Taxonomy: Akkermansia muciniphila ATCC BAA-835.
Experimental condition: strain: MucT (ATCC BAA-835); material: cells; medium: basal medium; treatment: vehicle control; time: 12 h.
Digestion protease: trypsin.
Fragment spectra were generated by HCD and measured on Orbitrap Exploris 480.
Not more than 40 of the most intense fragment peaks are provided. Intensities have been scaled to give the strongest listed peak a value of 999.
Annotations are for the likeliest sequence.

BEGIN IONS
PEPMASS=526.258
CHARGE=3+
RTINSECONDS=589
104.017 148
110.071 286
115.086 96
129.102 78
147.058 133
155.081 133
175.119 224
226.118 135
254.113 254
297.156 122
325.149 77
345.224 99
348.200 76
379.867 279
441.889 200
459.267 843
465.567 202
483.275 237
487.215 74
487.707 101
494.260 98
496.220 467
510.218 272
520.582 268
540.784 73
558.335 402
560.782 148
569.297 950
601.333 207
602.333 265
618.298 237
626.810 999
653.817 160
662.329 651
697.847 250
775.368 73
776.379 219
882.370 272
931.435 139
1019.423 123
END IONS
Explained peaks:
* 626.810 = y11^2
* 569.297 = y10^2
* 459.267 = y4
* 662.329 = y12^2
* 558.335 = y5
* 110.071 = imm H
* 510.218 = b10^2
* 882.370 = b9
* 520.582 = parent-NH3^3
* 254.113 = b3
* 697.847 = y13^2
* 618.298 = y11-NH3^2
* 483.275 = y8^2
* 175.119 = y1
* 465.567 = y13^3
* 441.889 = y12^3
* 653.817 = y12-NH3^2
* 560.782 = y10-NH3^2
* 226.118 = a3
* 155.081 = a2
* 1019.423 = b10
* 297.156 = a4
* 345.224 = y3
* 325.149 = b4
* 348.200 = y6^2
* 540.784 = y9^2
Best match: [Gln->pyro-Glu]-QAAADGDRNHVNVAR, 99%
Molecular formula: C63H101N25O23
Intensity explained: 76%
Protein match: Tetratricopeptide TPR_2 repeat protein (Amuc_0610, B2UPH0)
Observed mass: 1575.752 Da